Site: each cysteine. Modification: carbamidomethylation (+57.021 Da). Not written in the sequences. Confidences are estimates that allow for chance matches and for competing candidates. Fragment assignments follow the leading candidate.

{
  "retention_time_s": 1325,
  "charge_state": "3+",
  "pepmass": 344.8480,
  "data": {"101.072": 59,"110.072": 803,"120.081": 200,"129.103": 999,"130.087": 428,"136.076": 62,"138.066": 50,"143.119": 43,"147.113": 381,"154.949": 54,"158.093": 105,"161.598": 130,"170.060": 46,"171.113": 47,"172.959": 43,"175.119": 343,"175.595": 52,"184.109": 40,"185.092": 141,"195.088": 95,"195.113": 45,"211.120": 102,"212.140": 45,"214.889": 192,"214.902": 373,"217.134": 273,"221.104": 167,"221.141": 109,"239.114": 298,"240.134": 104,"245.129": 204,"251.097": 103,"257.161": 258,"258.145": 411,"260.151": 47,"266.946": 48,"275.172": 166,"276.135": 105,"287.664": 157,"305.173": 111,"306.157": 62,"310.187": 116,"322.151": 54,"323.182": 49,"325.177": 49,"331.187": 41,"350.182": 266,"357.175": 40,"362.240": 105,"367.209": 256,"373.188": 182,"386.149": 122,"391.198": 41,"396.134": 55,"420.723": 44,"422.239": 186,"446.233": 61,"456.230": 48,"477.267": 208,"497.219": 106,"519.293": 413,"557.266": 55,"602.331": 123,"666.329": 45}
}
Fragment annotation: 147.113 -> y1+, 275.172 -> y2+, 422.239 -> y3+, 519.293 -> y4+, 260.151 -> y4++, 666.329 -> y5+, 367.209 -> b3+, 184.109 -> b3++, 129.103 -> y1-H2O+, 130.087 -> y1-NH3+, 257.161 -> y2-H2O+, 258.145 -> y2-NH3+, 602.331 -> y5-CH4SO+, 212.140 -> b2-H2O+, 350.182 -> b3-NH3+, 175.595 -> b3-NH3++, 497.219 -> b4-NH3+, 373.188 -> internal PFQ, 386.149 -> internal THM(ox), 101.072 -> immonium Q, 110.072 -> immonium H, 120.081 -> immonium F
Candidate: KTHM(ox)PFQK [confident, 99%]
Calculated mass: 1031.5222 Da; Matched intensity: 55%; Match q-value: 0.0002; Protein match: Galectin-9 (LGALS9, O00182); Protein positions: 88-95; Taxon: Homo sapiens; Residues the ladder does not order: K1-H3

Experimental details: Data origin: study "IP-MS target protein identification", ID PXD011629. Experimental condition: material: SDS-PAGE gel band of immunoprecipitate; treatment: immunoprecipitation with monoclonal antibody; extract: antibody pull-down, in-gel digest. Digestion was done with trypsin. Fragmentation mode: HCD.